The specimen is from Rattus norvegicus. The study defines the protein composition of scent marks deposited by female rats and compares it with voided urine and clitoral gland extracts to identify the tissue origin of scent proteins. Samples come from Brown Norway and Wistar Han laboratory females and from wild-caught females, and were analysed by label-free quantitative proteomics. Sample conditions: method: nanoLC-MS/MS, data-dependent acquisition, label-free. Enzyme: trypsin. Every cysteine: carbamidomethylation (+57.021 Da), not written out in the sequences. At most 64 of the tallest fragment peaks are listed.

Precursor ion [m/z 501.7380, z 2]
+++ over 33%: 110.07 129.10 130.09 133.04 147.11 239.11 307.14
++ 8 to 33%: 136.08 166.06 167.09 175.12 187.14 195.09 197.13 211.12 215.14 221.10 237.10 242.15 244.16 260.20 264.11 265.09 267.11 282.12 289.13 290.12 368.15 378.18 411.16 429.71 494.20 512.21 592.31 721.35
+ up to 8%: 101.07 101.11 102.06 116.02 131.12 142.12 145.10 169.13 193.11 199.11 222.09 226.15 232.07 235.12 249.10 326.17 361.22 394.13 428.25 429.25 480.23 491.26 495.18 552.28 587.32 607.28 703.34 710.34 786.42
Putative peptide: (carb)-THETLACK
Confidence: probable
Monoisotopic mass: 1001.4600 Da | Precursor error: +1.4 ppm | Matched intensity: 69% | Observed mass: 1001.461 Da
Assigned peaks: [(101.11, "imm K"), (102.06, "imm E"), (110.07, "imm H"), (129.10, "y1-H2O"), (130.09, "y1-NH3"), (133.04, "imm C(cam)"), (147.11, "y1"), (187.14, "TL-CO internal"), (197.13, "TL-H2O internal"), (215.14, "TL internal"), (232.07, "AC internal"), (239.11, "HE-CO internal"), (249.10, "HE-H2O internal"), (264.11, "b2-H2O"), (267.11, "HE internal"), (282.12, "b2"), (289.13, "y2-H2O"), (290.12, "y2-NH3"), (307.14, "y2"), (368.15, "HET internal"), (378.18, "y3"), (411.16, "b3"), (429.71, "y7 2+"), (491.26, "y4"), (494.20, "b4-H2O"), (512.21, "b4"), (592.31, "y5"), (607.28, "b5-H2O"), (703.34, "y6-H2O"), (721.35, "y6")]